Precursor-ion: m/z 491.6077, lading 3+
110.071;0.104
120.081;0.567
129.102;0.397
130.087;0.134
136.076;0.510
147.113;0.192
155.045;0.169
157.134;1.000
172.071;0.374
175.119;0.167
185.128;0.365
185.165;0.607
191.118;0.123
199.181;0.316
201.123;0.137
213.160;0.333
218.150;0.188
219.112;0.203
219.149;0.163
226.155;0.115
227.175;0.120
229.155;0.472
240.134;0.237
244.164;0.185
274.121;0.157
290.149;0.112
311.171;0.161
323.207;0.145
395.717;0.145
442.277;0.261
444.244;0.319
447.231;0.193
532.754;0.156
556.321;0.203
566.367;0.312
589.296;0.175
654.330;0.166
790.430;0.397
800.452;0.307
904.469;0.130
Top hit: GNLAAFVEVKPEAK 90%
Mods: none
Cleavages seen: 5 of 13
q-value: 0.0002
Source protein: ABC transporter domain-containing protein (BJF96_g5344, A0A2J8C330)
Residues: 665-678
Organism: Verticillium dahliae
Precursor neutral mass: 1471.801 Da
Peak labels: F immonium = 120.081; y1-H2O = 129.102; y1-NH3 = 130.087; y1 = 147.113; b2-NH3 = 155.045; b2 = 172.071; y2-NH3 = 201.123; y2 = 218.150; int(AAF) = 290.149; y4 = 444.244; y7 = 800.452

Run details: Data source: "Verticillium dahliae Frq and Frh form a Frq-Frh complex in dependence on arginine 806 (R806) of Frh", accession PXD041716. Sample from Verticillium dahliae JR2. Sample details: strain: JR2; material: mycelium; medium: simulated xylem medium; time: 2 days; extract: GFP pull-down eluate. The proteins were cleaved with trypsin. MS used: Q Exactive HF. Multiply charged fragments may be listed at their singly charged m/z, since the data were charge-deconvoluted.